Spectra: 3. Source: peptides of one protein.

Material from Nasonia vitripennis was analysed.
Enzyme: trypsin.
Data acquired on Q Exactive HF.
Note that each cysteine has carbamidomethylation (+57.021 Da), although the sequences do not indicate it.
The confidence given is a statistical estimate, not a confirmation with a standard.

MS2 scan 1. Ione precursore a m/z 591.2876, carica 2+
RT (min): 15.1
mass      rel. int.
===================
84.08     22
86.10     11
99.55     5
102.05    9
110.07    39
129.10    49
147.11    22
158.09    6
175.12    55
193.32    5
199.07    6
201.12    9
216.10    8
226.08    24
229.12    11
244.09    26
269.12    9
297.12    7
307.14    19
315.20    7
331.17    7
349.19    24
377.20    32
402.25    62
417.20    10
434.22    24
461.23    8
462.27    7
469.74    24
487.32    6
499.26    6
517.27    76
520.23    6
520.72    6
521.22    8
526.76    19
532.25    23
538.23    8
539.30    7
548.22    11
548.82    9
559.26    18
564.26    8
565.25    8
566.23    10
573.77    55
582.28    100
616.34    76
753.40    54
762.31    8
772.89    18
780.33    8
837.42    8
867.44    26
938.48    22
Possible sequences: {"ENANHVDLNR": "99%"}
Fragment annotation: immonium L/I 86.10, a1 102.05, immonium H 110.07, y1-NH3 158.09, y1 175.12, int(DL-CO) 201.12, b2-H2O 226.08, int(DL) 229.12, b2 244.09, b3-H2O 297.12, y6++ 377.20, y3 402.25, y7++ 434.22, y8-NH3++ 461.23, y8++ 469.74, y4-H2O 499.26, y4 517.27, y9++ 526.76, a5 538.23, b5-H2O 548.22, b5 566.23, precursor-H2O++ 582.28, y5 616.34, y6 753.40, b7-H2O 762.31, b7 780.33, y7 867.44, y8 938.48

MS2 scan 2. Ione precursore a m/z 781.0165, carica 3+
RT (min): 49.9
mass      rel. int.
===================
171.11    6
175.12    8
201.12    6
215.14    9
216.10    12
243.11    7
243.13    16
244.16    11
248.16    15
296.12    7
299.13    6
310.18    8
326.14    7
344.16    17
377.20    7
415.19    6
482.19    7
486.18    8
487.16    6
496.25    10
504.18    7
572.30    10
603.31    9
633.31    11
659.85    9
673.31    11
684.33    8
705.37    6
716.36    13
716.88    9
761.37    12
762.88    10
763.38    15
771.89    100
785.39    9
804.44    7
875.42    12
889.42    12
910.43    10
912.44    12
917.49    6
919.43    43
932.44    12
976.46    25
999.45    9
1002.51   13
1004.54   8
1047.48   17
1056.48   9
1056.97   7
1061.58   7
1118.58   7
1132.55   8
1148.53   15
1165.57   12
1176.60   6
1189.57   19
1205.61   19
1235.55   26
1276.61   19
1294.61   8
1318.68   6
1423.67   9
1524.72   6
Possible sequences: {"AGNTCPSETFSGGVTNGAHWYK": "99%"}
Fragment annotation: b3 243.11, y2 310.18, b4-H2O 326.14, b4 344.16, b5-H2O 486.18, b5-NH3 487.16, y3 496.25, b5 504.18, y4 633.31, y6 761.37, y7 875.42, y17-H2O++ 910.43, y17++ 919.43, y8 976.46, y10 1132.55, y11 1189.57, y12 1276.61, y13 1423.67, y14 1524.72

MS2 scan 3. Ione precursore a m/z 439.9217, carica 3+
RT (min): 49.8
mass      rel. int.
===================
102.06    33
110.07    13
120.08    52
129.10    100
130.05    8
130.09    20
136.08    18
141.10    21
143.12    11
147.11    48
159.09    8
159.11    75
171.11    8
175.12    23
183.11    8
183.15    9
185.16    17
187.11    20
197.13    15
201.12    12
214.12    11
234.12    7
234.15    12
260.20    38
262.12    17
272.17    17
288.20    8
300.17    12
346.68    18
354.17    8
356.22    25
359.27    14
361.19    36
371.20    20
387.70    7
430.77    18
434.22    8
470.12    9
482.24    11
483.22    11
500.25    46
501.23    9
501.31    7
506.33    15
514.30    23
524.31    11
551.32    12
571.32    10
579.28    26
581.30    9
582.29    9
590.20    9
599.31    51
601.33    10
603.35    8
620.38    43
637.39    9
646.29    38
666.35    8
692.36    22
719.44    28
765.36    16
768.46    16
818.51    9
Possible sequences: {"KGNAEVVNFVLK": "99%"}
Fragment annotation: immonium E 102.06, immonium F 120.08, y1-H2O 129.10, y1-NH3 130.09, y1 147.11, y2 260.20, a3 272.17, b3 300.17, b4-NH3 354.17, y3 359.27, int(VNF) 361.19, b4 371.20, b5-H2O 482.24, b5-NH3 483.22, b5 500.25, y4 506.33, a6 571.32, b6-H2O 581.30, b6-NH3 582.29, b6 599.31, y5-NH3 603.35, y5 620.38, y6 719.44, y7 818.51

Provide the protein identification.
Peptidase M14 domain-containing protein (A0A7M7QXF9).